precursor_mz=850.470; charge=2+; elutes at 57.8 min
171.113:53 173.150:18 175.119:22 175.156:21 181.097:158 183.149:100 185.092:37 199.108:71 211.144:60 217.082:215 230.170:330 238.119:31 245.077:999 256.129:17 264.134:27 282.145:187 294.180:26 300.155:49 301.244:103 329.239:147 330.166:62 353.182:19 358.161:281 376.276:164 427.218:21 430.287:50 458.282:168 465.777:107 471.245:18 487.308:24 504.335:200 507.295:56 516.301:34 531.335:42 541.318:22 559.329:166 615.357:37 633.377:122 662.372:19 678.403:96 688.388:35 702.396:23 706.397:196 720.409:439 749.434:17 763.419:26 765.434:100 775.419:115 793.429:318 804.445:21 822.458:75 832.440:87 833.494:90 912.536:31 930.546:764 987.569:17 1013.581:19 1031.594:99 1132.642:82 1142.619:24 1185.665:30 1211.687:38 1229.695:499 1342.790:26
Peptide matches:
- DEILPTTPISEQK[+229.1629] (0.99)
Modifications: a TMT 6/10/11-plex tag on K13
Molecular formula: C72[13C]4H127N16[15N]O26
Calculated mass: 1698.9243 Da
Share of listed intensity explained: 72%
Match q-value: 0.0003
From protein: Small ribosomal subunit protein uS3 (RPS3, P23396)
Protein positions: 215-227
Order not fixed by the main ion series: D1-E2
Assignments: 376.28 y1, 504.34 y2, 633.38 y3, 720.41 y4, 833.49 y5, 930.55 y6, 465.78 y6++, 1031.59 y7, 516.30 y7++, 1132.64 y8, 1229.70 y9, 615.36 y9++, 1342.79 y10, 245.08 b2, 358.16 b3, 471.25 b4, 487.31 y2-NH3, 702.40 y4-H2O, 912.54 y6-H2O, 1013.58 y7-H2O, 507.30 y7-H2O++, 1211.69 y9-H2O, 217.08 a2, 330.17 a3, 171.11 int(PT-CO), 181.10 int(PT-H2O), 183.15 int(LP-CO), 199.11 int(PT), 211.14 int(LP), 282.15 int(PTT-H2O), 300.16 int(PTT), 427.22 int(PISE), 230.17 cleaved tag

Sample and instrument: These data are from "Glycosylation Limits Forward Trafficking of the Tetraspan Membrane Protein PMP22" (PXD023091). Sample source (organism): Homo sapiens. Recorded for this sample: strain: HEK293; material: cell lysate; treatment: anti-myc co-immunoprecipitation (PMP22 bait); extract: anti-myc immunoprecipitate; method: TMT 6-plex, MudPIT LC-MS/MS. Enzyme: trypsin. Note that fragmentation was by HCD.